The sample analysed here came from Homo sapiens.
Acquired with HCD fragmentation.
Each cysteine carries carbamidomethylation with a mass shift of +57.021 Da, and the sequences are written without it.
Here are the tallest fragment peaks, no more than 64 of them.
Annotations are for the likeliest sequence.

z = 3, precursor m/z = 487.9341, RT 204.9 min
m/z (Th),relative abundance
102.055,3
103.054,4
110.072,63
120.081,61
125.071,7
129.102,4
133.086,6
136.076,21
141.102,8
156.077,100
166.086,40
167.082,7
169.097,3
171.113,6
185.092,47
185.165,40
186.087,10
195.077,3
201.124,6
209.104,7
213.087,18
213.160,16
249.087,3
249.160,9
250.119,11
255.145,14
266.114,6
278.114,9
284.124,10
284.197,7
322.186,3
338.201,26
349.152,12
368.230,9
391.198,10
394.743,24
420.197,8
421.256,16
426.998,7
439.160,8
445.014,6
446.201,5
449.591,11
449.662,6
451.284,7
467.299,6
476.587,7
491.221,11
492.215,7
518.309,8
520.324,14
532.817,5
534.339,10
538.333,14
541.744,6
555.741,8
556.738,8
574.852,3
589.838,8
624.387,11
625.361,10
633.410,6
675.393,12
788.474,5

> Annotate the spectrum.
156.077: y1
255.145: y2
368.230: y3
467.299: y4
538.333: y5
675.393: y6
338.201: y6(2+)
788.474: y7
394.743: y7(2+)
451.284: y8(2+)
532.817: y9(2+)
589.838: y10(2+)
625.361: y11(2+)
449.591: y12(3+)
213.087: b2
284.124: b3
195.077: b2-18
266.114: b3-18
185.092: a2
141.102: internal-PA-28
169.097: internal-PA
171.113: internal-AV
185.165: internal-VL-28
186.087: internal-AN
209.104: internal-HA
213.160: internal-VL
250.119: internal-NY-28
278.114: internal-NY
284.197: internal-AVL
322.186: internal-LHA
349.152: internal-ANY
391.198: internal-NYI
421.256: internal-LHAV
446.201: internal-PANY
110.072: imm. H
136.076: imm. Y

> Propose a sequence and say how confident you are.
#1 DPANYILHAVLVH (0.99)